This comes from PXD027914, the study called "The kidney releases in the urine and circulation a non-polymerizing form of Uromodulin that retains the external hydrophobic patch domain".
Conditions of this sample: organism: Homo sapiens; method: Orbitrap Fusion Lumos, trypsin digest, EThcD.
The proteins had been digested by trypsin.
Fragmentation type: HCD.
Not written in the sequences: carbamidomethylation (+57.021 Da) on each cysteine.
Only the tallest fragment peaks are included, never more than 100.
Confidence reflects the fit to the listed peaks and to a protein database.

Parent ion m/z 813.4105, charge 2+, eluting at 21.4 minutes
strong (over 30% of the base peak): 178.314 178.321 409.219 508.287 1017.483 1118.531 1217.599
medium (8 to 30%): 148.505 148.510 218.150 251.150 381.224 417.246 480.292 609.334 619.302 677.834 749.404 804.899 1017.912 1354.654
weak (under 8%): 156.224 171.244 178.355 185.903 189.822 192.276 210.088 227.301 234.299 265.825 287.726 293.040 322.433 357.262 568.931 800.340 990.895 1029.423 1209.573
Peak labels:
ion	m/z
y2 +AK	218.150
y4 +AQ	417.246
y6 +SD	619.302
y10	1017.483
y11 +T	1118.531
y12 +V	1217.599
y13 +H	1354.654
y13 2+	677.834
b4	409.219
b5 +V	508.287
b6 +T	609.334
b12	1209.573
a4	381.224
a5	480.292
parent-NH3 2+	804.899
internal-LH	251.150
First choice: GTLHVTPTAESDAQAK
Assignment confidence: 0.90
Formula: C68H112N20O26 | Precursor mass error: +0.5 ppm | Cleavages seen: 7 of 15 | Residues the ladder does not order: G1-L3, P7-E10, S11-D12, A13-Q14, A15-K16